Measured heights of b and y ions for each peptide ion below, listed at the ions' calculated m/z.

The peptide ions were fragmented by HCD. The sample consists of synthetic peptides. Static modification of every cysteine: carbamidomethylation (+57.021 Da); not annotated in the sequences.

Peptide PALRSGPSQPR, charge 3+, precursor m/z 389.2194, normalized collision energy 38
169.097|8 (b2+);
175.119|24 (y1+);
272.172|16 (y2+);
291.672|4 (b6++);
400.230|6 (y3+);
487.262|15 (y4+);
499.281|22 (y9++);
534.799|100 (y10++);
582.336|4 (b6+);
584.315|9 (y5+);
641.337|17 (y6+);
728.369|29 (y7+)

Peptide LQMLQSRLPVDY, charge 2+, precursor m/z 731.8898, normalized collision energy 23
182.081|6 (y1+);
242.150|100 (b2+);
297.108|29 (y2+);
373.190|45 (b3+);
396.177|1 (y3+);
429.237|2 (b7++);
485.779|10 (b8++);
486.274|21 (b4+);
489.256|1 (y8++);
493.229|84 (y4+);
534.305|16 (b9++);
545.798|1 (y9++);
583.839|42 (b10++);
606.313|18 (y5+);
611.318|7 (y10++);
614.333|10 (b5+);
641.353|59 (b11++);
675.348|8 (y11++);
701.365|3 (b6+);
762.414|8 (y6+);
849.446|25 (y7+);
857.466|16 (b7+);
970.550|56 (b8+);
977.505|27 (y8+);
1067.603|1 (b9+);
1090.589|20 (y9+);
1166.671|13 (b10+);
1221.630|44 (y10+);
1281.698|3 (b11+);
1349.688|1 (y11+)

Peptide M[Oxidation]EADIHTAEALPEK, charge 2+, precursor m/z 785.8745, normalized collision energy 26
147.113|9 (y1+);
277.085|7 (b2+);
373.208|100 (y3+);
463.149|24 (b4+);
557.329|9 (y5+);
713.292|10 (b6+);
858.457|28 (y8+);
995.516|40 (y9+);
1014.420|9 (b9+);
1085.457|25 (b10+);
1108.600|8 (y10+);
1198.541|63 (b11+);
1223.627|11 (y11+)

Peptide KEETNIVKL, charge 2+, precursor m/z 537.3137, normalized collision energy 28
132.102|6 (y1+);
258.145|4 (b2+);
260.197|95 (y2+);
301.643|1 (b5++);
358.185|3 (b6++);
359.265|13 (y3+);
387.187|5 (b3+);
407.719|2 (b7++);
471.766|2 (b8++);
472.349|2 (y4+);
488.235|3 (b4+);
586.392|3 (y5+);
602.278|16 (b5+);
687.440|3 (y6+);
715.362|45 (b6+);
814.430|100 (b7+);
816.483|18 (y7+);
942.525|5 (b8+);
945.525|27 (y8+)

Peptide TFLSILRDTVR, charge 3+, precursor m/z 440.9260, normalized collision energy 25
175.119|1 (y1+);
249.123|9 (b2+);
274.187|1 (y2+);
323.685|1 (y5++);
362.207|1 (b3+);
375.235|1 (y3+);
380.227|1 (y6++);
416.258|1 (b7++);
436.769|2 (y7++);
480.285|25 (y8++);
490.262|1 (y4+);
536.827|100 (y9++);
610.362|15 (y10++)

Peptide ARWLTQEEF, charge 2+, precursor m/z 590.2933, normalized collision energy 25
166.086|76 (y1+);
228.146|10 (b2+);
295.129|10 (y2+);
314.682|1 (b5++);
378.711|5 (b6++);
414.225|5 (b3+);
424.171|9 (y3+);
443.233|22 (b7++);
507.754|20 (b8++);
527.309|56 (b4+);
552.230|5 (y4+);
628.357|36 (b5+);
653.278|8 (y5+);
756.415|59 (b6+);
885.458|95 (b7+);
952.441|4 (y7+);
1014.500|100 (b8+)

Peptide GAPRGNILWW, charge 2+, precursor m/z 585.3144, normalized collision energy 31
129.066|1 (b2+);
205.097|27 (y1+);
333.688|3 (b7++);
382.220|2 (b4+);
390.230|2 (b8++);
391.176|25 (y2+);
439.241|1 (b5+);
483.269|10 (b9++);
504.261|1 (y3+);
521.285|1 (y8++);
553.284|4 (b6+);
666.368|28 (b7+);
779.452|100 (b8+);
965.532|39 (b9+);
1041.563|2 (y8+)

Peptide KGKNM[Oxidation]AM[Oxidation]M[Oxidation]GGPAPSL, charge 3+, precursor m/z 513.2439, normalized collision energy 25
132.102|12 (y1+);
186.124|1 (b2+);
219.134|4 (y2+);
314.219|1 (b3+);
316.187|43 (y3+);
387.224|1 (y4+);
397.188|1 (b7++);
428.262|1 (b4+);
470.706|1 (b8++);
527.728|7 (b10++);
575.297|1 (b5+);
576.254|2 (b11++);
611.773|100 (b12++);
660.299|2 (b13++);
703.815|19 (b14++);
705.315|3 (y14++);
793.370|1 (b7+);
1054.448|1 (b10+)

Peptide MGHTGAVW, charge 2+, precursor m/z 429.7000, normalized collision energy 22
205.097|81 (y1+);
304.166|8 (y2+);
326.128|2 (b3+);
327.655|1 (b7++);
427.176|2 (b4+);
484.197|1 (b5+);
555.234|27 (b6+);
654.303|100 (b7+);
727.352|3 (y7+)

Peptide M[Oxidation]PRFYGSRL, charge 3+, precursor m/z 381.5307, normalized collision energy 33
132.102|4 (y1+);
188.121|1 (y3++);
201.102|1 (b3++);
216.632|1 (y4++);
274.636|1 (b4++);
288.203|4 (y2+);
356.168|1 (b5++);
375.235|16 (y3+);
401.197|6 (b3+);
432.257|100 (y4+);
449.748|8 (y7++);
498.275|47 (y8++);
548.265|5 (b4+);
595.320|17 (y5+);
742.388|10 (y6+)

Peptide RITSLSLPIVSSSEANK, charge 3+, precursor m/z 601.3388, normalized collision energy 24
147.113|3 (y1+);
261.156|5 (y2+);
329.698|2 (b6++);
332.193|2 (y3+);
361.669|2 (y7++);
386.240|5 (b7++);
411.204|6 (y8++);
434.766|42 (b8++);
461.235|3 (y4+);
491.308|10 (b9++);
516.272|100 (y10++);
540.842|12 (b10++);
548.267|8 (y5+);
571.356|3 (b5+);
572.814|6 (y11++);
584.358|6 (b11++);
635.299|16 (y6+);
658.388|24 (b6+);
716.388|1 (y14++);
722.332|47 (y7+);
735.912|2 (b14++);
771.472|91 (b7+);
821.400|40 (y8+);
934.484|9 (y9+);
981.609|20 (b9+);
1031.537|30 (y10+);
1080.678|1 (b10+)

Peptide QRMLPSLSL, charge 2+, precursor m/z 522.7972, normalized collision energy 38
132.102|73 (y1+);
219.134|99 (y2+);
265.149|4 (b4++);
285.167|18 (b2+);
313.676|6 (b5++);
416.207|21 (b3+);
516.303|3 (y5+);
529.292|73 (b4+);
713.376|100 (b6+);
826.460|27 (b7+);
913.492|9 (b8+)

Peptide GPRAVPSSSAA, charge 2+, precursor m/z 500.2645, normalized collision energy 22
161.092|22 (y2+);
248.124|8 (y3+);
289.674|1 (b6++);
311.183|1 (b3+);
333.190|2 (b7++);
335.156|3 (y4+);
376.706|5 (b8++);
382.220|1 (b4+);
420.222|50 (b9++);
422.188|1 (y5+);
455.741|100 (b10++);
481.288|41 (b5+);
519.241|32 (y6+);
578.341|1 (b6+);
618.309|1 (y7+);
665.373|8 (b7+);
689.346|1 (y8+);
752.405|16 (b8+);
839.437|30 (b9+);
910.474|2 (b10+)